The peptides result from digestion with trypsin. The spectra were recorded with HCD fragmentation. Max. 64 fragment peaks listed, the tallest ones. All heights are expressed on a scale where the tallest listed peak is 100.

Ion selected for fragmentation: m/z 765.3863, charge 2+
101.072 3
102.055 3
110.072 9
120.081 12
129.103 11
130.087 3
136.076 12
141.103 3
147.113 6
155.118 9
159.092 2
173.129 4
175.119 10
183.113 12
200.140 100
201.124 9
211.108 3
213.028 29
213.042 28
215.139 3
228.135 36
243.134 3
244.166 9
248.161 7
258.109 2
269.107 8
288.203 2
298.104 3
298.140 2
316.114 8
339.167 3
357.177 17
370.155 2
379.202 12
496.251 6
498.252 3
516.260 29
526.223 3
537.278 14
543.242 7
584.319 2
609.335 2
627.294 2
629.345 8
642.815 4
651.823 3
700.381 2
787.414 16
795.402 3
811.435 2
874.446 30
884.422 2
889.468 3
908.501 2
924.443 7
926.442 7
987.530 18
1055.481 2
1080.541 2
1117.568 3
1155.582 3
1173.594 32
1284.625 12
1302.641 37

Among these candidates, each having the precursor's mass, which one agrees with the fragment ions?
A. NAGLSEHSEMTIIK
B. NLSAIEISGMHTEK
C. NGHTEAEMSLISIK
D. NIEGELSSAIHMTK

Choice D (NIEGELSSAIHMTK). Matches (b and y ions) = 1 for A, 4 for B, 2 for C and 15 for D.

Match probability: 0.99
Peak labels: imm. E = 102.055, imm. H = 110.072, y1-H2O = 129.103, y1-NH3 = 130.087, y1 = 147.113, int LS-CO = 173.129, int LS-H2O = 183.113, a2 = 200.140, int LS = 201.124, b2-NH3 = 211.108, int IE-CO = 215.139, b2 = 228.135, int IE = 243.134, y2 = 248.161, int HM = 269.107, int EGE-H2O = 298.104, int EGE = 316.114, b3-H2O = 339.167, b3 = 357.177, int HMT = 370.155, y3 = 379.202, y4-H2O = 498.252, y4 = 516.260, b5 = 543.242, y5 = 629.345, y12-H2O++ = 642.815, y12++ = 651.823, y6 = 700.381, y7 = 787.414, y8 = 874.446, y9 = 987.530, y11-H2O = 1155.582, y11 = 1173.594, y12-H2O = 1284.625, y12 = 1302.641